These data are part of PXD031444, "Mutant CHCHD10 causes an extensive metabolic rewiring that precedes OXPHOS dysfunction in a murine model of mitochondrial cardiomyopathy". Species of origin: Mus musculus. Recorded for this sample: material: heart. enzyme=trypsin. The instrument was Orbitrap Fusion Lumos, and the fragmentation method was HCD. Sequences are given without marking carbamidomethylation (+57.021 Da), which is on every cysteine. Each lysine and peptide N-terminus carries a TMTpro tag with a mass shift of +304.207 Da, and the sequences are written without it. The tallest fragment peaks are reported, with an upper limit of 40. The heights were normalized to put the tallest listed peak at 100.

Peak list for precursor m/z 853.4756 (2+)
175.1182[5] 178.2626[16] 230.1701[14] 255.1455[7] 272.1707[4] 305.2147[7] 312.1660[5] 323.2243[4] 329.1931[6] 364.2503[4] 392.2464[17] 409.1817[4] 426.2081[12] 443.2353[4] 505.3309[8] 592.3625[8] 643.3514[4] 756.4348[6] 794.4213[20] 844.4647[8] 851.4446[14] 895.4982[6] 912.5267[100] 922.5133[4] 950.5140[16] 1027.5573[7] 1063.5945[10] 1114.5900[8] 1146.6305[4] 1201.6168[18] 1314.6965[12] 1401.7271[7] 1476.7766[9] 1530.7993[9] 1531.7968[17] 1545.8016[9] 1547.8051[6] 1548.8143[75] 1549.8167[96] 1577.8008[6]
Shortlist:
#1 SLSSDGVLTVNGPR [0.99]
Calculated monoisotopic mass: 1704.9331 Da; Precursor error: +2.1 ppm; Explained intensity: 54%; Backbone bonds with an ion: 12 of 13; Neutral mass: 1704.937 Da; Peptide ends: one end was not made by the enzyme; Order not shown by the fragments: T9-V10
Assigned peaks: 175.1182 (y1), 255.1455 (y2-NH3), 272.1707 (y2), 305.2147 (cleaved tag), 312.1660 (y3-NH3), 329.1931 (y3), 364.2503 (a1), 392.2464 (b1), 426.2081 (y4-NH3), 443.2353 (y4), 505.3309 (b2), 592.3625 (b3), 643.3514 (y6), 756.4348 (y7), 794.4213 (b5), 844.4647 (p-H2O^2), 851.4446 (b6), 895.4982 (y9-NH3), 912.5267 (y9), 922.5133 (a7), 950.5140 (b7), 1027.5573 (y10), 1063.5945 (b8), 1114.5900 (y11), 1146.6305 (b9-H2O), 1201.6168 (y12), 1314.6965 (y13)